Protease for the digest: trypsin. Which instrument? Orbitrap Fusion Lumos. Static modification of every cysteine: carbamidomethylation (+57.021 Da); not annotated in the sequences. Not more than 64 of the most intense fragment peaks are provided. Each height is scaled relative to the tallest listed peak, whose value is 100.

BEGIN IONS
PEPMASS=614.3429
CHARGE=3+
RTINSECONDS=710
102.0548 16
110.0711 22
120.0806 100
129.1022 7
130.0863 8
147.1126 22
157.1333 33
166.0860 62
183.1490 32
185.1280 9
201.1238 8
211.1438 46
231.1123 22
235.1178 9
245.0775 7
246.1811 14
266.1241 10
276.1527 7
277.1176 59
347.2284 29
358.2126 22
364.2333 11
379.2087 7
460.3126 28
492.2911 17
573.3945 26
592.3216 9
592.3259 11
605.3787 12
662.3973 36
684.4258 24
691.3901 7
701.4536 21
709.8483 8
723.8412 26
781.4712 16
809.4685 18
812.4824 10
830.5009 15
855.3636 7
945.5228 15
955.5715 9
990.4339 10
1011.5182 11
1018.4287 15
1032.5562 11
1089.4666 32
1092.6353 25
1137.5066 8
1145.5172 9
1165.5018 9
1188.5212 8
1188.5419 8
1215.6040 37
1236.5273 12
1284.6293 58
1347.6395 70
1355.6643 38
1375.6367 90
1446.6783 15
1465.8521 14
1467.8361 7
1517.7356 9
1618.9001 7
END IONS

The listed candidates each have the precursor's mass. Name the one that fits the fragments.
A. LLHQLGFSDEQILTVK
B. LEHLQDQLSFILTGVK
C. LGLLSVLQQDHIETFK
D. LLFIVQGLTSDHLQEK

A, sequence LLHQLGFSDEQILTVK.

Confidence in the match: almost certain, 99%
Annotated peaks:
immonium E 102.0548
immonium H 110.0711
immonium F 120.0806
y1-H2O 129.1022
y1-NH3 130.0863
y1 147.1126
y2 246.1811
y3 347.2284
b3 364.2333
LHQ internal 379.2087
y4 460.3126
b4 492.2911
y5 573.3945
b5 605.3787
b6 662.3973
y6-NH3 684.4258
y6 701.4536
a7 781.4712
b7 809.4685
y7-H2O 812.4824
y7 830.5009
y8 945.5228
b9 1011.5182
y9 1032.5562